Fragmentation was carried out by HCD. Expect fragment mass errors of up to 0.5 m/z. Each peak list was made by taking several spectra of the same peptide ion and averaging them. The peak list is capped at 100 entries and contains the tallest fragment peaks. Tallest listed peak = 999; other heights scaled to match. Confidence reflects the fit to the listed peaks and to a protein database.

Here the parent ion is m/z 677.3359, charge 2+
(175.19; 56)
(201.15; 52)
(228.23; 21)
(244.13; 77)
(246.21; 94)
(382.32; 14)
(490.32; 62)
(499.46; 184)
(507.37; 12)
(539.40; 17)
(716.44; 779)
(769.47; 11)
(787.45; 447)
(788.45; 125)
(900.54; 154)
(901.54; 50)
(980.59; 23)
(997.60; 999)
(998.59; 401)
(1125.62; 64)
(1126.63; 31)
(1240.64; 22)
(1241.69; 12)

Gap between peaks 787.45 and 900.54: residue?
They sit 113.09 apart, and that matches leucine or isoleucine (L/I) (residue mass 113.08).

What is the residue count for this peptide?
13 residues.

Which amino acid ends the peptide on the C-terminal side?
Arginine, i.e. R.

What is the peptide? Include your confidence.
* LDGAPLAPEDEAR, probability 99%

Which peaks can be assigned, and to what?
mz,ion
175.19,y1
201.15,a2
228.23,y2-H2O
246.21,y2
490.32,y4
499.46,y9^2
539.40,a6
716.44,y6
769.47,y7-H2O
787.45,y7
788.45,y7 iso1
900.54,y8
901.54,y8 iso1
980.59,y9-NH3
997.60,y9
998.59,y9 iso1
1125.62,y11
1126.63,y11 iso1
1240.64,y12
1241.69,y12 iso1

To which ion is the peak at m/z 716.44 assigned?
Ion y6 is the peak at m/z 716.44: the last 6 residues (PEDEAR), charge 1+.

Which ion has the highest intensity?
m/z 997.60 represents y9, namely the last 9 residues (PLAPEDEAR), charge 1+.